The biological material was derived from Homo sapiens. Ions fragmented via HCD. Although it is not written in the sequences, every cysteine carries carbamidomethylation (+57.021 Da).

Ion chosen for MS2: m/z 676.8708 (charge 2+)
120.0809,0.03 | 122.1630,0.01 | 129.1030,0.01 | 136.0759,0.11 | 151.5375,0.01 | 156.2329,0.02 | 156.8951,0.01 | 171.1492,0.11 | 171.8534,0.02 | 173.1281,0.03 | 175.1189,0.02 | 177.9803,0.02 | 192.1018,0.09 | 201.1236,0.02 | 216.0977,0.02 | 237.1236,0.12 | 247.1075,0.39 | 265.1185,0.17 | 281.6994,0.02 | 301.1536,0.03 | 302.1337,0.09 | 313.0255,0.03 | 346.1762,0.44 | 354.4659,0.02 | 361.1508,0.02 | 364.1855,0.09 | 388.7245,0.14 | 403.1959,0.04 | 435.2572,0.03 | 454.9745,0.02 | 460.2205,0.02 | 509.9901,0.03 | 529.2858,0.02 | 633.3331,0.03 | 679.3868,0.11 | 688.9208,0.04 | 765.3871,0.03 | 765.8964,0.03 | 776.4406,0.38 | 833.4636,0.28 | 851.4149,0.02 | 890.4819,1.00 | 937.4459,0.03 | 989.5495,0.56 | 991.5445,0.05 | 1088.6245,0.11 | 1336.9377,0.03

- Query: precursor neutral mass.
  Using (m/z − 1.00728) × 2, the mass is 1351.727 Da.

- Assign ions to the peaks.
  175.1189 is y1; 679.3868 is y7; 776.4406 is y8; 388.7245 is y8^2; 833.4636 is y9; 890.4819 is y10; 989.5495 is y11; 1088.6245 is y12; 265.1185 is b2; 364.1855 is b3; 247.1075 is b2-18; 346.1762 is b3-18; 237.1236 is a2; 173.1281 is internal-TV-28; 201.1236 is internal-TV; 136.0759 is imm Y

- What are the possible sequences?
  * YTVVGGPPGGPPVR	high

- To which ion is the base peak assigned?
  m/z 890.4819, ion y10, the last 10 residues (GGPPGGPPVR), charge 1+.